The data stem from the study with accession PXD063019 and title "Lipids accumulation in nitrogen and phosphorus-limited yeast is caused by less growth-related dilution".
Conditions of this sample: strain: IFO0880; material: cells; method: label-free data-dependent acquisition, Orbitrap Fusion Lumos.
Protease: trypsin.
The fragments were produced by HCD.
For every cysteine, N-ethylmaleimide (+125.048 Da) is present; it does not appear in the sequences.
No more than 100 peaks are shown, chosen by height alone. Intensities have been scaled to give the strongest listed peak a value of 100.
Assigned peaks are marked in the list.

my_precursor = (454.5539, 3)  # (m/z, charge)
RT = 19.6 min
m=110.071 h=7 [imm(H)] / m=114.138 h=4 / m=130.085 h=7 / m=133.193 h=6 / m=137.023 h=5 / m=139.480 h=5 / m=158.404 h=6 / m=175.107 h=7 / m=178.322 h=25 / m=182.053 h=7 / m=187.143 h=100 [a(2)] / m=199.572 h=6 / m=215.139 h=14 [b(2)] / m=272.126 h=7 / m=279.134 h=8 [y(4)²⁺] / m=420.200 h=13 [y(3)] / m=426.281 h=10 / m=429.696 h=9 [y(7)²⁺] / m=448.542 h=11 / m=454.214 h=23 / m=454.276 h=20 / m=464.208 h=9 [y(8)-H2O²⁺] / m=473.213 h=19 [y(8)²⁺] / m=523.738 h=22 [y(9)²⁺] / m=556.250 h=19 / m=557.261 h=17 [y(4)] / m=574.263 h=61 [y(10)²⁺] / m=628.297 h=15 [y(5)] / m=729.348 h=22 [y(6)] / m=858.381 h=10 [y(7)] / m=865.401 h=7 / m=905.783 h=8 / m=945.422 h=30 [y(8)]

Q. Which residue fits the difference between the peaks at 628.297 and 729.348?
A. Gap of 101.051 observed, consistent with residue mass 101.048 for threonine (T).

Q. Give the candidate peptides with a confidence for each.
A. TLTTSETAHNMR
Confidence: 99%

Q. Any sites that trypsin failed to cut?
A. Count: 0.

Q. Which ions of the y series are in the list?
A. y3, y4, y5, y6, y7, y8, y9 and y10.

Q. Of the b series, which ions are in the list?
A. b2.